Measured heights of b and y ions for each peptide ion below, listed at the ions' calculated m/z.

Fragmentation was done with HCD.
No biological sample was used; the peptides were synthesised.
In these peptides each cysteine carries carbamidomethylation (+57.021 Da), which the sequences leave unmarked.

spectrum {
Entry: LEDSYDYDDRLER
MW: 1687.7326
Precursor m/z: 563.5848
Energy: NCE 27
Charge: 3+
MZ,Relative,annotation
175.119,0.03,y1
243.134,0.17,b2
287.177,0.02,y4(2+)
304.162,0.01,y2
344.690,0.06,y5(2+)
358.161,0.03,b3
402.204,0.01,y6(2+)
417.246,0.01,y3
445.193,0.01,b4
483.736,0.10,y7(2+)
541.249,0.05,y8(2+)
573.347,0.02,y4
622.781,0.08,y9(2+)
666.297,0.23,y10(2+)
688.374,0.01,y5
723.810,1.00,y11(2+)
788.332,0.37,y12(2+)
1272.501,0.01,b10
}

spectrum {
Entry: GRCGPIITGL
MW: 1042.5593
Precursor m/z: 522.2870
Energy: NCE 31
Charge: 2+
MZ,Relative,annotation
132.102,0.27,y1
189.123,0.55,y2
264.621,0.08,b5(2+)
290.171,0.46,y3
321.163,0.07,b6(2+)
377.705,0.05,b7(2+)
403.255,0.04,y4
428.229,0.15,b8(2+)
431.182,0.07,b4
641.319,0.73,b6
754.403,1.00,b7
855.451,0.43,b8
912.472,0.27,b9
}

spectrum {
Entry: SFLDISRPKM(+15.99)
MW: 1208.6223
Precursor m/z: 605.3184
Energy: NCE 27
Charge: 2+
MZ,Relative,annotation
166.053,0.15,y1
235.108,1.00,b2
294.148,0.02,y2
348.192,0.19,b3
374.213,0.08,y6(2+)
391.201,0.23,y3
431.726,0.13,y7(2+)
463.219,0.42,b4
488.268,0.86,y8(2+)
522.795,0.02,b9(2+)
547.302,0.13,y4
561.802,0.17,y9(2+)
576.303,0.07,b5
634.334,0.80,y5
663.335,0.02,b6
747.418,0.42,y6
819.436,0.22,b7
862.445,0.95,y7
916.489,0.01,b8
975.529,0.62,y8
1044.584,0.11,b9
}

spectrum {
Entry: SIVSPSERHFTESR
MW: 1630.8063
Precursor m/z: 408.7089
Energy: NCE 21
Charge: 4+
MZ,Relative,annotation
175.119,0.01,y1
201.123,0.19,b2
262.151,0.03,y2
300.192,0.01,b3
391.194,0.01,y3
415.871,0.96,y10(3+)
444.881,0.41,y11(3+)
466.738,0.02,y7(2+)
477.904,1.00,y12(3+)
492.241,0.03,y4
515.599,0.02,y13(3+)
531.260,0.01,y8(2+)
574.776,0.05,y9(2+)
623.302,0.84,y10(2+)
666.818,0.22,y11(2+)
}

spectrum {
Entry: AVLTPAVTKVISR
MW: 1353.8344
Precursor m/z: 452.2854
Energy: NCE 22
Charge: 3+
MZ,Relative,annotation
171.113,0.18,b2
175.119,0.01,y1
262.151,0.01,y2
284.197,0.02,b3
352.227,0.01,y6(2+)
375.235,0.01,y3
385.245,0.01,b4
401.761,0.01,y7(2+)
437.279,0.01,y8(2+)
474.303,0.01,y4
482.297,0.01,b5
485.806,0.40,y9(2+)
536.330,0.28,y10(2+)
592.872,1.00,y11(2+)
602.398,0.01,y5
642.406,0.02,y12(2+)
703.446,0.02,y6
802.515,0.01,y7
873.552,0.01,y8
970.604,0.03,y9
}

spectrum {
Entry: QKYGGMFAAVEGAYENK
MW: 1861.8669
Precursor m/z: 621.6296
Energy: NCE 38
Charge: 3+
MZ,Relative,annotation
147.113,0.21,y1
257.161,0.03,b2
261.156,1.00,y2
333.157,0.09,b6(2+)
390.198,0.35,y3
406.692,0.05,b7(2+)
420.224,0.09,b3
442.210,0.06,b8(2+)
455.219,0.02,y8(2+)
534.267,0.08,b5
553.262,0.50,y4
620.295,0.03,b12(2+)
624.299,0.16,y5
665.308,0.16,b6
665.311,0.16,y12(2+)
681.320,0.93,y6
737.345,0.06,b14(2+)
810.363,0.73,y7
812.376,0.13,b7
883.413,0.12,b8
909.431,0.32,y8
954.450,0.16,b9
980.468,0.15,y9
1051.505,0.06,y10
}

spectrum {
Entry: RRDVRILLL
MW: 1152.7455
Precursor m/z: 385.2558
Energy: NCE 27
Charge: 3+
MZ,Relative,annotation
132.102,0.86,y1
157.108,0.13,b2(2+)
214.622,0.87,b3(2+)
245.186,0.26,y2
313.210,0.06,b2
342.207,0.31,b5(2+)
398.749,0.20,b6(2+)
428.236,0.07,b3
455.291,1.00,b7(2+)
511.833,0.88,b8(2+)
627.455,0.05,y5
726.524,0.50,y6
841.551,0.09,y7
}

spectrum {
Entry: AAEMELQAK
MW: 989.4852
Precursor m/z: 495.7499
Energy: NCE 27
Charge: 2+
MZ,Relative,annotation
143.081,0.84,b2
147.113,0.08,y1
218.150,0.22,y2
272.124,0.36,b3
294.671,0.02,y5(2+)
346.208,0.24,y3
360.191,0.06,y6(2+)
403.165,0.04,b4
424.713,0.06,y7(2+)
459.293,0.39,y4
460.231,0.07,y8(2+)
532.207,0.04,b5
588.335,0.60,y5
645.291,0.01,b6
719.376,1.00,y6
773.350,0.01,b7
844.387,0.01,b8
848.418,0.92,y7
919.455,0.13,y8
}

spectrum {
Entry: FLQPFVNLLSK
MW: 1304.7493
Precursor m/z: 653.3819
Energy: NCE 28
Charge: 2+
MZ,Relative,annotation
147.113,0.05,y1
234.145,0.04,y2
261.160,0.24,b2
389.218,0.25,b3
410.750,0.02,y7(2+)
459.276,0.06,y8(2+)
523.306,0.03,y9(2+)
574.356,0.08,y5
633.340,0.03,b5
673.424,0.03,y6
820.493,0.05,y7
917.545,1.00,y8
1045.604,0.08,y9
}

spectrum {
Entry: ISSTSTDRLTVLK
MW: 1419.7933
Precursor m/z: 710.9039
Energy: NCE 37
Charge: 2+
MZ,Relative,annotation
147.113,1.00,y1
201.123,0.55,b2
260.197,0.70,y2
359.265,0.10,y3
460.313,0.06,y4
567.330,0.05,y10(2+)
610.846,0.18,y11(2+)
654.362,0.29,y12(2+)
692.310,0.04,b7
729.498,0.30,y6
848.411,0.20,b8
945.573,0.20,y8
961.495,0.23,b9
1032.605,0.52,y9
1062.543,0.36,b10
1161.611,0.66,b11
1220.684,0.56,y11
1274.695,0.19,b12
1307.717,0.82,y12
}

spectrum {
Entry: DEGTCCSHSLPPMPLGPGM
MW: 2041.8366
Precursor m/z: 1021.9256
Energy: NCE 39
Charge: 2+
MZ,Relative,annotation
150.058,0.06,y1
207.080,0.11,y2
245.077,0.07,b2
304.133,1.00,y3
361.154,0.77,y4
403.146,0.04,b4
474.238,0.06,y5
563.177,0.05,b5
571.291,0.47,y6
702.331,0.03,y7
799.384,0.04,y8
896.437,0.29,y9
947.298,0.17,b8
1034.330,0.31,b9
1147.414,0.20,b10
}

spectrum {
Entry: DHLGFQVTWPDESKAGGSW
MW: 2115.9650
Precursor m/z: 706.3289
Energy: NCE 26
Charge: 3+
MZ,Relative,annotation
205.097,0.12,y1
253.093,0.05,b2
292.129,0.02,y2
349.666,0.04,b6(2+)
366.177,0.06,b3
399.201,0.04,b7(2+)
423.199,0.02,b4
449.725,0.15,b8(2+)
477.209,0.01,y5
517.233,1.00,y10(2+)
542.764,0.03,b9(2+)
570.267,0.05,b5
605.304,0.03,y6
610.273,0.24,y11(2+)
692.336,0.08,y7
698.326,0.18,b6
797.394,0.24,b7
821.379,0.07,y8
898.442,0.35,b8
936.406,0.13,y9
1033.458,0.87,y10
1084.521,0.15,b9
1219.538,0.07,y11
}

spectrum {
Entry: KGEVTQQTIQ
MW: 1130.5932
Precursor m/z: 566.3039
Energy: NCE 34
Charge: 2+
MZ,Relative,annotation
147.076,0.33,y1
186.124,0.03,b2
258.145,0.02,b5(2+)
260.160,0.11,y2
315.166,0.11,b3
322.174,0.08,b6(2+)
361.208,0.01,y3
386.203,0.24,b7(2+)
414.235,0.53,b4
436.727,0.69,b8(2+)
489.267,0.01,y4
493.269,0.03,b9(2+)
515.282,0.27,b5
643.341,0.52,b6
718.373,0.01,y6
771.400,0.53,b7
872.447,1.00,b8
985.531,0.36,b9
}